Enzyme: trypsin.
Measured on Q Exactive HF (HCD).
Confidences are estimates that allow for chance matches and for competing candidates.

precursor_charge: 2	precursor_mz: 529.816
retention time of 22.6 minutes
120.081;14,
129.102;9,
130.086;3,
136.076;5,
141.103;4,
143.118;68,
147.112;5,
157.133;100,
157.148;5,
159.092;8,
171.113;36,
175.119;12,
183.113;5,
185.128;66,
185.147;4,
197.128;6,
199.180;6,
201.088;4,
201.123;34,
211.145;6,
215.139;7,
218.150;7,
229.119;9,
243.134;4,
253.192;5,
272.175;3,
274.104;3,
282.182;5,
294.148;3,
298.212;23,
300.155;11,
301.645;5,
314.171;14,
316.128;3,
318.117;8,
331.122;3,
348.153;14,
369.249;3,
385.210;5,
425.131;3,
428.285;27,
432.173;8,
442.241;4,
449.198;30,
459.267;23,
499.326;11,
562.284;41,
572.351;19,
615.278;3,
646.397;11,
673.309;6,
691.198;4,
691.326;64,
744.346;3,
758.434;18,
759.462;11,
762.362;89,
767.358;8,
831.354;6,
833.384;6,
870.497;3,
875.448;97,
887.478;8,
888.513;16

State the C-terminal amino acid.
K, lysine.

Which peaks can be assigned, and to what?
143.118: a2
171.113: b2
201.123: y2-NH3
428.285: y4
888.513: y8
120.081: immonium F
759.462: y7
646.397: y6
300.155: b3
499.326: y5
129.102: y1-H2O
218.150: y2
282.182: APL internal
147.112: y1
870.497: y8-H2O
130.086: y1-NH3

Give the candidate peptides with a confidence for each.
{"AVELFAPLAK": "99%"}

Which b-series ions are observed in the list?
b2 and b3.

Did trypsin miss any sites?
No missed sites.